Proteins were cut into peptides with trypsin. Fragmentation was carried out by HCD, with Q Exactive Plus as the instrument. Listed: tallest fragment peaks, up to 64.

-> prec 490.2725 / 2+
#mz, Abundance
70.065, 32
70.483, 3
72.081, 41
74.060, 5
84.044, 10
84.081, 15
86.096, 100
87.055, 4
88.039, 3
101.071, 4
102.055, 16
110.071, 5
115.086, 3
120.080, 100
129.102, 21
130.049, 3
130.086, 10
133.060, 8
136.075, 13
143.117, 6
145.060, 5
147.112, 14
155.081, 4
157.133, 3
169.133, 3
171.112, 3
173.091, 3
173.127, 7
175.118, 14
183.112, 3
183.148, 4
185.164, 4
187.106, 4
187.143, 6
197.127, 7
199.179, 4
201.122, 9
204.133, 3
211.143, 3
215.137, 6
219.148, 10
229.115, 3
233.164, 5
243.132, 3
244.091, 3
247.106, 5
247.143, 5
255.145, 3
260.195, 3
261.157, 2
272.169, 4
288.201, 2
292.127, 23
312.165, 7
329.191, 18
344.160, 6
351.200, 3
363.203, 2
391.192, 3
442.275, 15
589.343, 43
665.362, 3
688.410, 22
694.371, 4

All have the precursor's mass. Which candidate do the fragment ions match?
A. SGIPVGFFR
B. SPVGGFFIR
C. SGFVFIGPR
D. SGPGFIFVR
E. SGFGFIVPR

Option C, SGFVFIGPR. In terms of matched b and y ions, the counts are 2 for A, 2 for B, 9 for C, 2 for D and 5 for E.

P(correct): 0.99
Ions assigned:
  175.118 y(1)
  272.169 y(2)
  329.191 y(3)
  442.275 y(4)
  589.343 y(5)
  688.410 y(6)
  145.060 b(2)
  292.127 b(3)
  391.192 b(4)
  255.145 y(2)-NH3
  312.165 y(3)-NH3
  363.203 a(4)
  143.117 internal IG-CO
  155.081 internal GP
  171.112 internal IG
  219.148 internal FV-CO
  233.164 internal FI-CO
  247.143 internal FV
  261.157 internal FI
  70.065 imm. P
  72.081 imm. V
  86.096 imm. L/I
  120.080 imm. F